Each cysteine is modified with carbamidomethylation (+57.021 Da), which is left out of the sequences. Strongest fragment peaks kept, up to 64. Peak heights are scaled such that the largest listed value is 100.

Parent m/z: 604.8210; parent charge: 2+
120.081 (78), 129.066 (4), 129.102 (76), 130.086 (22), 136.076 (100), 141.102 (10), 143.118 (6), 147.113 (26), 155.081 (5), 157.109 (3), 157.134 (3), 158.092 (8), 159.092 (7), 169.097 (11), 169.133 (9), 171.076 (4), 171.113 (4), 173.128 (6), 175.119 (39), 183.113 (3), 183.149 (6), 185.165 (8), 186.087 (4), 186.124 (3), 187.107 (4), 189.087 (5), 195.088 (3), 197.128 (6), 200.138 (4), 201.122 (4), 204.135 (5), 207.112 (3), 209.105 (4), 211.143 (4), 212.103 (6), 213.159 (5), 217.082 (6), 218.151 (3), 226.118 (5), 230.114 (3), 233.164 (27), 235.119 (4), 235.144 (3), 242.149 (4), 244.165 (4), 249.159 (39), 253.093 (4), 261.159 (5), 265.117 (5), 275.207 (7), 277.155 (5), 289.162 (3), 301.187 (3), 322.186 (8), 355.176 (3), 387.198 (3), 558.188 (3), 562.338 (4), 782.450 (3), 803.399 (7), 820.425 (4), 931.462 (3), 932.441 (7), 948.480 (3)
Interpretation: FLQEEMGVKK
Match confidence: 98%
PTMs: none | Calculated mass: 1207.6271 Da | Error: +0.3 ppm | Matched intensity: 39% | Backbone bonds with an ion: 5 of 9 | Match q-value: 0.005 | Protein: Isocitrate dehydrogenase [NADP] (icd, A0A080LXJ8) | Protein positions: 176-185 | Residues the ladder does not order: F1-L2, M6-V8
Assigned peaks:
120.081 78 Imm-F
129.066 4 ?
129.102 76 y1-H2O
130.086 22 y1-NH3
136.076 100 ?
141.102 10 ?
143.118 6 ?
147.113 26 y1
155.081 5 ?
157.109 3 ?
157.134 3 ?
158.092 8 ?
159.092 7 ?
169.097 11 ?
169.133 9 ?
171.076 4 ?
171.113 4 ?
173.128 6 ?
175.119 39 ?
183.113 3 ?
183.149 6 ?
185.165 8 ?
186.087 4 ?
186.124 3 ?
187.107 4 ?
189.087 5 ?
195.088 3 ?
197.128 6 ?
200.138 4 ?
201.122 4 ?
204.135 5 ?
207.112 3 ?
209.105 4 ?
211.143 4 ?
212.103 6 ?
213.159 5 ?
217.082 6 ?
218.151 3 ?
226.118 5 ?
230.114 3 ?
233.164 27 a2
235.119 4 ?
235.144 3 ?
242.149 4 ?
244.165 4 ?
249.159 39 ?
253.093 4 ?
261.159 5 b2
265.117 5 ?
275.207 7 y2
277.155 5 ?
289.162 3 ?
301.187 3 ?
322.186 8 ?
355.176 3 ?
387.198 3 ?
558.188 3 ?
562.338 4 y5
782.450 3 ?
803.399 7 y7-NH3
820.425 4 y7
931.462 3 y8-NH3
932.441 7 ?
948.480 3 y8

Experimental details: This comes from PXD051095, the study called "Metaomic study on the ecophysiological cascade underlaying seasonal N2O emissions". The digesting enzyme was trypsin. MS instrument: Q Exactive Plus | fragmentation: HCD.